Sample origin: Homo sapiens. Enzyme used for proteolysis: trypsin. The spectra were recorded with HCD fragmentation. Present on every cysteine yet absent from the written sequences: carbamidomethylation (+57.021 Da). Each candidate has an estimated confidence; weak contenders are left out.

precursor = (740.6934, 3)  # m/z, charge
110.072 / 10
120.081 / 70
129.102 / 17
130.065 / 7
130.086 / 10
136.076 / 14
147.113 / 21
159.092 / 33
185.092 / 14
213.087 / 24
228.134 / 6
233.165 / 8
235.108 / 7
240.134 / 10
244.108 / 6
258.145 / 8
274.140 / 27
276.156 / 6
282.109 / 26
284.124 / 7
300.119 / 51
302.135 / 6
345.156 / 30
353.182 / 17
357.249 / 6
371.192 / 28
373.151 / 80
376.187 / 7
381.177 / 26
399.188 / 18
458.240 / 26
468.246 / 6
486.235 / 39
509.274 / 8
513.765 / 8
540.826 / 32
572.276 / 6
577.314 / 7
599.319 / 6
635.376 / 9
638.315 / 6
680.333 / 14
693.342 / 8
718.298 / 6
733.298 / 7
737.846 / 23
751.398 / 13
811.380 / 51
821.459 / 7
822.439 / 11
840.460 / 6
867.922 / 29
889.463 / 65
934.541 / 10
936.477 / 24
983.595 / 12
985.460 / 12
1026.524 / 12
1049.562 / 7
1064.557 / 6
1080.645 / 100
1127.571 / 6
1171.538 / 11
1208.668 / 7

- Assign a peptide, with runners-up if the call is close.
  - [Gln->pyro-Glu]-QNFLLFDMTTHPVTNTTEK, probability 99%

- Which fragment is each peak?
  110.07 -> H immonium | 120.08 -> F immonium | 129.10 -> y1-H2O | 130.09 -> y1-NH3 | 147.11 -> y1 | 258.15 -> y2-H2O | 276.16 -> y2 | 345.16 -> a3 | 373.15 -> b3 | 376.19 -> int(LFD) | 458.24 -> a4 | 486.24 -> b4 | 513.77 -> y9++ | 599.32 -> b5 | 680.33 -> y12++ | 693.34 -> y6 | 737.85 -> y13++ | 811.38 -> y14++ | 867.92 -> y15++ | 889.46 -> y8 | 1026.52 -> y9 | 1127.57 -> y10